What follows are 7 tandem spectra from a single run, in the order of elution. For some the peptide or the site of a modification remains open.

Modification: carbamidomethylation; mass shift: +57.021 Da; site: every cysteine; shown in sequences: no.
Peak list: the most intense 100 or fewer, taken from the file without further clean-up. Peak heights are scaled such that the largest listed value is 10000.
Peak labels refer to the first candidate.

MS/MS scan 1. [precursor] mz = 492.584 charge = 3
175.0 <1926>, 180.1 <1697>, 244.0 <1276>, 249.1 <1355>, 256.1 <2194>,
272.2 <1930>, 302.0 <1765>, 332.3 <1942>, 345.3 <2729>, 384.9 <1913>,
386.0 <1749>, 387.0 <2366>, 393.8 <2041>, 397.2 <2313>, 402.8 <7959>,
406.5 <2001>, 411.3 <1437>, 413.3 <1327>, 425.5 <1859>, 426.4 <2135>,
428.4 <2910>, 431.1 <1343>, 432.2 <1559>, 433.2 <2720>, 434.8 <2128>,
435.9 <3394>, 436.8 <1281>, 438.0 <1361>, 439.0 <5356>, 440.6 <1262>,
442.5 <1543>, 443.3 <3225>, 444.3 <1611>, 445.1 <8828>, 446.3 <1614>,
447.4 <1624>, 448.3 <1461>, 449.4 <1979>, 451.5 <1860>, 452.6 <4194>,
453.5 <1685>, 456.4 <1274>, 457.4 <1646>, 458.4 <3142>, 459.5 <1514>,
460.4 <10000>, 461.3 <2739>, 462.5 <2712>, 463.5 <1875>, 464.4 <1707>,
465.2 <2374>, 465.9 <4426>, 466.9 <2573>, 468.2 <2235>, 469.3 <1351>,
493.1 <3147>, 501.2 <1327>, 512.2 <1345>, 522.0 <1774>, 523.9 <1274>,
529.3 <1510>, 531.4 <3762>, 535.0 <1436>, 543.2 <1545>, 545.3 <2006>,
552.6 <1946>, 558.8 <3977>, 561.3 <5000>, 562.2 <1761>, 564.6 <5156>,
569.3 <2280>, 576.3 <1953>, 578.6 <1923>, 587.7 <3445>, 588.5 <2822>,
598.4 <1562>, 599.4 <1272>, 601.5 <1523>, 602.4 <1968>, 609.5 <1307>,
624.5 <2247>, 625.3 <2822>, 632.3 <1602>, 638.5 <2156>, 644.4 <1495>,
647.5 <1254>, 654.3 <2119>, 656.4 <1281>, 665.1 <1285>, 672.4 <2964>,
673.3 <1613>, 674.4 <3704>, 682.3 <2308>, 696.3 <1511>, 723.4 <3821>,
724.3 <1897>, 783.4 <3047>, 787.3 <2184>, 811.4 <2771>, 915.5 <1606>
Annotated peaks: y3 = 332.3; y4 = 460.4; y5 = 561.3; y6^2 = 345.3; y7^2 = 402.8; y9^2 = 531.4; y10^2 = 587.7; y11^2 = 638.5; y12^3 = 445.1; b6 = 672.4; b7 = 787.3; b8 = 915.5; b8^2 = 458.4; b11^2 = 601.5; y4 iso1 = 461.3; y5 iso1 = 562.2; b6 iso1 = 673.3
Possible peptides: {"[Formyl]-DGTLKEDKTQGQK": "65%", "DGT[Formyl]LKEDKTQGQK": "10%"}
Too few site-determining ions to place the modification firmly.

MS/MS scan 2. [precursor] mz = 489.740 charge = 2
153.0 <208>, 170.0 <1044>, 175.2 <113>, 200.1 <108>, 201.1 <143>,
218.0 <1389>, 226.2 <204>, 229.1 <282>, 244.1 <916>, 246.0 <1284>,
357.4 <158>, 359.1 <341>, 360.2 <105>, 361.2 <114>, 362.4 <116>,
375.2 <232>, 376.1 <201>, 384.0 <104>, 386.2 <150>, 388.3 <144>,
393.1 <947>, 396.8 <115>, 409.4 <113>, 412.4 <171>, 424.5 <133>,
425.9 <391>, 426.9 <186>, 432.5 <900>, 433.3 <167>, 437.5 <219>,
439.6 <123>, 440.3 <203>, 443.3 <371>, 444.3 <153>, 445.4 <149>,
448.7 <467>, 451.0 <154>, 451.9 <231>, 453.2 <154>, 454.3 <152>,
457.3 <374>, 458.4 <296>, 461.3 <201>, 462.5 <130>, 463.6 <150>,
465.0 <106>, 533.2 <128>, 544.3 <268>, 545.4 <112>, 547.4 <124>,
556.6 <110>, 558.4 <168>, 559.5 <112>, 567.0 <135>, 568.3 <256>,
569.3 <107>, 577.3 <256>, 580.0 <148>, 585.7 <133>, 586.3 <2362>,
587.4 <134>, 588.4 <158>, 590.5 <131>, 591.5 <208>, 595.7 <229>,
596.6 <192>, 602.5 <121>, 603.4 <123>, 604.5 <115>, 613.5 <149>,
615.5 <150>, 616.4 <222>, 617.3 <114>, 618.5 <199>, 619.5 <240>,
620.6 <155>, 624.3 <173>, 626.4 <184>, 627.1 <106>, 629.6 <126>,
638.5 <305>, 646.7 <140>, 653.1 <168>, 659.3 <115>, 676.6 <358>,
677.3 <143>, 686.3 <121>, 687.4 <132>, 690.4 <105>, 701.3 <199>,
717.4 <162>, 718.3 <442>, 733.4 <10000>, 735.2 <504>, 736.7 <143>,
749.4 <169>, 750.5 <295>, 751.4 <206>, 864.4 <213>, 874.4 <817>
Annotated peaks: y2 = 244.1; y5 = 586.3; y6 = 733.4; y7 = 864.4; y7^2 = 432.5; b2 = 246.0; b3 = 393.1; b6 = 735.2; y2-18 = 226.2; y5-18 = 568.3; b2-17 = 229.1; b3-18 = 375.2; b6-17 = 718.3; a2 = 218.0; y5-18 iso1 = 569.3; y5 iso1 = 587.4
Possible peptides: {"NMFS[Formyl]NLPK": "90%"}
Mods: formylation on S4; Elemental formula: C43H67N11O13S

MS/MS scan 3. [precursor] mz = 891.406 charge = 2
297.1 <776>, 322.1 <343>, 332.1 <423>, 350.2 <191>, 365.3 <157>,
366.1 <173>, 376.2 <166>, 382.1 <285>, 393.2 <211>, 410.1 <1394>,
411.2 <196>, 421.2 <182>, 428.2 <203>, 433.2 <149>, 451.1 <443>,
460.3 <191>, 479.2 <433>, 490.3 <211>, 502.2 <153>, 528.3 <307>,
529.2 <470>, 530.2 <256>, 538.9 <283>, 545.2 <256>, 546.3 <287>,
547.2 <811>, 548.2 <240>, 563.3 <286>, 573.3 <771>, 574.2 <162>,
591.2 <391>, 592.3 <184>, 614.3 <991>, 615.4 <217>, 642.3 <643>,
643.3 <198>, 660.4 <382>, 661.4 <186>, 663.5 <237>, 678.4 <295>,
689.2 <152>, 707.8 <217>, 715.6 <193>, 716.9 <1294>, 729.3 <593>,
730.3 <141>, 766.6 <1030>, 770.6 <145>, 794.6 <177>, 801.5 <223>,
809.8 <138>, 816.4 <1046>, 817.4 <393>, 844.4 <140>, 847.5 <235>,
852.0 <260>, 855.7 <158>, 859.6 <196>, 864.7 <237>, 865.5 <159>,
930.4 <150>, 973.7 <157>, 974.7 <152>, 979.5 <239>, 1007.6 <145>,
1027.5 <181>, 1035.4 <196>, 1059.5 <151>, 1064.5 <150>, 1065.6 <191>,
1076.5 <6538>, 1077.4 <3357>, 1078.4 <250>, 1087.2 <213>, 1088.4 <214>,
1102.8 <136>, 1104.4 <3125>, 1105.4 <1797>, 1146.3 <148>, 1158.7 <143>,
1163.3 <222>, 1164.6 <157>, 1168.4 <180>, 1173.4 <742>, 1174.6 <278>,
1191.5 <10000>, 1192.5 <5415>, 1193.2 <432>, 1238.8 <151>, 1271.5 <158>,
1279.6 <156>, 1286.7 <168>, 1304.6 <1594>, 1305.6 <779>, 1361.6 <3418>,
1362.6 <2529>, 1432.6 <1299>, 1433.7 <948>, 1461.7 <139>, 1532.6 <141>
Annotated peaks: y3 = 451.1; y4 = 614.3; y5 = 729.3; y6 = 816.4; y7 = 979.5; y7^2 = 490.3; y8 = 1076.5; y8^2 = 538.9; y9 = 1191.5; y10 = 1304.6; y11 = 1361.6; y12 = 1432.6; y12^2 = 716.9; y13^2 = 766.6; b6 = 591.2; y9-18 = 1173.4; y12-18^2 = 707.8; b3-18 = 332.1; b6-18 = 573.3; a4 = 393.2; a6 = 563.3; a7 = 678.4; b6-18 iso1 = 574.2; b6 iso1 = 592.3; y4 iso1 = 615.4; y5 iso1 = 730.3; y6 iso1 = 817.4; y8 iso1 = 1077.4; y9 iso1 = 1192.5; y10 iso1 = 1305.6; y11 iso1 = 1362.6; y12 iso1 = 1433.7
Possible peptides: {"YSVAGLS[Formyl]PYSDYEFR": "50%", "YSVAGLSPYS[Formyl]DYEFR": "35%"}
Too few site-determining ions to place the modification firmly.

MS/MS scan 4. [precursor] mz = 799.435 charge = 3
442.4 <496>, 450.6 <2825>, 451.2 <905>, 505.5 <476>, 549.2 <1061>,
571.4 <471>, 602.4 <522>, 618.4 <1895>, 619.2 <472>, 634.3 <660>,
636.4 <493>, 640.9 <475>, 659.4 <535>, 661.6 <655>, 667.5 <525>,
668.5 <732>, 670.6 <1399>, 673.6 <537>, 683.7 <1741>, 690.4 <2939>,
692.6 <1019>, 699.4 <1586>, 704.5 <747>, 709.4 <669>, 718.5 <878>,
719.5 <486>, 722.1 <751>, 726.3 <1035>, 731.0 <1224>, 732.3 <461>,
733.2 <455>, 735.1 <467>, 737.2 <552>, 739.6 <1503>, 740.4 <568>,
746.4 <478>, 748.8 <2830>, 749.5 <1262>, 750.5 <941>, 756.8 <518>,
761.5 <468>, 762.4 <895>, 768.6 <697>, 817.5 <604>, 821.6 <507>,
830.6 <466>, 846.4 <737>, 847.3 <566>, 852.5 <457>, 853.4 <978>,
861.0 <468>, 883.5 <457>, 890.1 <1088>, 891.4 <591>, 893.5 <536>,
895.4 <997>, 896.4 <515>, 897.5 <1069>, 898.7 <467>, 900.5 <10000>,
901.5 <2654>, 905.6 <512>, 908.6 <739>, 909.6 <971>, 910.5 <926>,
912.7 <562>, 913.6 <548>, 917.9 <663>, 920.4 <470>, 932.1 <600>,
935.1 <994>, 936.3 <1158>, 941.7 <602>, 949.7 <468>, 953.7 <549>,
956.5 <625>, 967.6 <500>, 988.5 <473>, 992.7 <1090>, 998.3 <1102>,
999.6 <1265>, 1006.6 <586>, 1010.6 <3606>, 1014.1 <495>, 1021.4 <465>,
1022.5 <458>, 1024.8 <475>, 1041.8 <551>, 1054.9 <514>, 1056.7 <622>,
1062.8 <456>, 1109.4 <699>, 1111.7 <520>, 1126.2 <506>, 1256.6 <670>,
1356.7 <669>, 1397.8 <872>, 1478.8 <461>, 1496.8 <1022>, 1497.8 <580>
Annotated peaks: y5 = 618.4; y6 = 746.4; y8 = 900.5; y8^2 = 451.2; y9 = 999.6; b9 = 897.5; b10 = 1010.6; b11 = 1111.7; b14 = 1397.8; b14^2 = 699.4; b15 = 1496.8; b15^2 = 748.8; b18^2 = 890.1; y8-17 = 883.5; b14-18^2 = 690.4; b15-18 = 1478.8; y5 iso1 = 619.2; b9 iso1 = 898.7; y8 iso1 = 901.5; b15 iso1 = 1497.8
Possible peptides: {"GPLSSDIQVITQTGVPGQPLNFK": "99%"}
Mods: none; Elemental formula: C107H174N28O34

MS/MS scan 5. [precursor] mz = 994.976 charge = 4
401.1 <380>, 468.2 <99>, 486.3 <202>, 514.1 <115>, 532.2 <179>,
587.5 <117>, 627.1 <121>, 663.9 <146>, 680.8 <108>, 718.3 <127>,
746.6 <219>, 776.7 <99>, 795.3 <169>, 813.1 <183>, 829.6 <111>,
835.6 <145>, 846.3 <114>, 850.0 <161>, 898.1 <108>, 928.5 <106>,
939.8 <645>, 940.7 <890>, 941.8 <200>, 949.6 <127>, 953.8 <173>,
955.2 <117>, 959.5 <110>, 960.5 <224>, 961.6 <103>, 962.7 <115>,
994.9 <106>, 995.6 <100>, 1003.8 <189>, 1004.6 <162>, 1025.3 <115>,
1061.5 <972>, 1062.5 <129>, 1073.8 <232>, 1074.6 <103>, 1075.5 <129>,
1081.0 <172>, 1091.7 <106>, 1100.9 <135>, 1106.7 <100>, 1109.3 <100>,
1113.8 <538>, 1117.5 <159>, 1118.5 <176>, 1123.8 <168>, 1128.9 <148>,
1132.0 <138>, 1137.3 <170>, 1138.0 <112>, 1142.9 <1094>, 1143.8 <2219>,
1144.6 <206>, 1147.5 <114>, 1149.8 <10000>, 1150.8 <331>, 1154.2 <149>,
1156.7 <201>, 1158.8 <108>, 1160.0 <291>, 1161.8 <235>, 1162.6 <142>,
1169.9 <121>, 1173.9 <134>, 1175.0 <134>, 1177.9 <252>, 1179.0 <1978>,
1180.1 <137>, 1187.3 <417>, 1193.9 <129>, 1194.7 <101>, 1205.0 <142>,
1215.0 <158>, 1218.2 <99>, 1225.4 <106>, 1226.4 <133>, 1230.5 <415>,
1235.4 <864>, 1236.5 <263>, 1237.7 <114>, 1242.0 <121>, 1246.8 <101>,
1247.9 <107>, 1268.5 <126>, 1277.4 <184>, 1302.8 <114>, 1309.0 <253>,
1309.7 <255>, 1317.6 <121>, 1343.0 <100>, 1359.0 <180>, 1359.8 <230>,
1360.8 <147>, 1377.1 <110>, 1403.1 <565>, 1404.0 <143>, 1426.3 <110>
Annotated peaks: y10 = 1156.7; y18^2 = 1061.5; y19^2 = 1142.9; y20^2 = 1177.9; b8 = 960.5; b3-18 = 401.1; b8 iso1 = 961.6
Possible peptides: {"ECEIPLSMNVSTFLAYDQPTISYCGVHHELLSHK via the M+1 peak": "35%", "ECEIPLSMNVSTFLAYDQ[Deamidated]PTISYCGVHHELLSHK": "30%"}
Deamidation and a 13C precursor both add about 1 Da.

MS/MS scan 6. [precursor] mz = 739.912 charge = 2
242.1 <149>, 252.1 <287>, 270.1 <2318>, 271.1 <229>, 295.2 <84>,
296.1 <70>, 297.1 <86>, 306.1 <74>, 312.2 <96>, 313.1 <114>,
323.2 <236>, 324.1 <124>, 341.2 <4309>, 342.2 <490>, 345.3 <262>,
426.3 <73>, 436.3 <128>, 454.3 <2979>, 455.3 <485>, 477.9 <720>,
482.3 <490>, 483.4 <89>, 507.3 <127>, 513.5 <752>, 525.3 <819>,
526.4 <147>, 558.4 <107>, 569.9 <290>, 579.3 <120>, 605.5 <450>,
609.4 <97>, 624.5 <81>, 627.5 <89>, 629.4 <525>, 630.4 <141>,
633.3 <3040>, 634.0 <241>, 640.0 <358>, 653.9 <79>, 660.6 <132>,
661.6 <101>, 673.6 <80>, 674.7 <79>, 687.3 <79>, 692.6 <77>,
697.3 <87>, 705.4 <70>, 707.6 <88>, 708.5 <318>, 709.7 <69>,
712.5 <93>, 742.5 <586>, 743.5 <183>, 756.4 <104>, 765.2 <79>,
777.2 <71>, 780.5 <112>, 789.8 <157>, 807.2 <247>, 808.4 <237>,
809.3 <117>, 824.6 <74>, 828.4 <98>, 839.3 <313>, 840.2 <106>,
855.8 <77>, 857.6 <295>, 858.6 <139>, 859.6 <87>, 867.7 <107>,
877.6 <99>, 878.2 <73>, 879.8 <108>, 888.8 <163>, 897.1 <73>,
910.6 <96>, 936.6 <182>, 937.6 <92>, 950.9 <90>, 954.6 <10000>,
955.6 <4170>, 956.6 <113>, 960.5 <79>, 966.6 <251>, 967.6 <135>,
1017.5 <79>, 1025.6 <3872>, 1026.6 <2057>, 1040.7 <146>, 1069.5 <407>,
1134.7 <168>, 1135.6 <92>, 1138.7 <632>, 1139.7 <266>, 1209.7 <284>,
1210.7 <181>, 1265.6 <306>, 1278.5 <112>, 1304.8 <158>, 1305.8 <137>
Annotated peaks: y3 = 345.3; y4 = 482.3; y5 = 629.4; y6 = 742.5; y7 = 857.6; y8 = 954.6; y8^2 = 477.9; y9 = 1025.6; y9^2 = 513.5; y10 = 1138.7; y10^2 = 569.9; y11 = 1209.7; b2 = 270.1; b3 = 341.2; b4 = 454.3; b5 = 525.3; b2-18 = 252.1; b3-18 = 323.2; b4 iso1 = 455.3; y4 iso1 = 483.4; b5 iso1 = 526.4; y5 iso1 = 630.4; y6 iso1 = 743.5; y7 iso1 = 858.6; y8 iso1 = 955.6; y9 iso1 = 1026.6; y10 iso1 = 1139.7; y11 iso1 = 1210.7
Possible peptides: {"[Formyl]-LQALAPDLFHGLR": "85%"}
Mods: formylation on the N-terminus; Elemental formula: C68H107N19O18

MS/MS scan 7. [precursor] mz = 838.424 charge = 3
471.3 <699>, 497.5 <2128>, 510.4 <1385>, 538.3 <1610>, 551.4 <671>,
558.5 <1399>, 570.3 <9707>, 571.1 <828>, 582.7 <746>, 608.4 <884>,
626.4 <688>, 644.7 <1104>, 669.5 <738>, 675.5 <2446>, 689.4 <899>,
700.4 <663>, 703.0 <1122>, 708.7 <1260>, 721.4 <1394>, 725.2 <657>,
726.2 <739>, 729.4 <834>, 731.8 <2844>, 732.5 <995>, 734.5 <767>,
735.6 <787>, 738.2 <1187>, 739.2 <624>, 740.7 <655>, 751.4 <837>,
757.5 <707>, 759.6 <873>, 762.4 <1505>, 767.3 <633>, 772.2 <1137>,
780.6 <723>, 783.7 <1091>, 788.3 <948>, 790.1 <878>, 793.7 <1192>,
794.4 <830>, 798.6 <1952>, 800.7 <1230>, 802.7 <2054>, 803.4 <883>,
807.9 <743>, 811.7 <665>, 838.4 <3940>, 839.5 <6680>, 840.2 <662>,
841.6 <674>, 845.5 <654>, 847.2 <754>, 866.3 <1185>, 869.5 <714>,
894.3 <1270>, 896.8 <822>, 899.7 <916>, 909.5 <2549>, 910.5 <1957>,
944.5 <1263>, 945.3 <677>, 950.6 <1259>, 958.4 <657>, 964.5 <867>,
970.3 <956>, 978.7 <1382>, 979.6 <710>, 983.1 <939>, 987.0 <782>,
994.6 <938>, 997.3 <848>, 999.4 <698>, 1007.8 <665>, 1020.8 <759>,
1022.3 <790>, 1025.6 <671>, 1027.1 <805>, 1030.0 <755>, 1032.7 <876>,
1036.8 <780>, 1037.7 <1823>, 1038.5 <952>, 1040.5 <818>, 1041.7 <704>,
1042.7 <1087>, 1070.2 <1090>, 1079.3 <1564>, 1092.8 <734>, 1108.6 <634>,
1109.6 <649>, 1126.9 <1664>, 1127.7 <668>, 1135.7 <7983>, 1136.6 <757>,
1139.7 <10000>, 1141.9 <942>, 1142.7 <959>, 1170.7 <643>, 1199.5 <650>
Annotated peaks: y4 = 471.3; y5 = 558.5; y6 = 721.4; y8 = 909.5; y9 = 1037.7; y10 = 1108.6; y13^2 = 675.5; b7 = 757.5; b18^2 = 978.7; b20^2 = 1079.3; b21^2 = 1135.7; y9 iso1 = 1038.5
Possible peptides: {"N[Deamidated]LDLKGDLYMAGLAQGMYSNLPK": "45%", "NLDLKGDLYMAGLAQGMYSNLPK via the M+1 peak": "35%", "NLDLKGDLYMAGLAQ[Deamidated]GMYSNLPK": "10%"}

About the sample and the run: The study covers Mus musculus and Rattus norvegicus. Proteolytic enzyme: trypsin. Fragmentation technique: CID. MS2 resolution: low (0.5 m/z tolerance).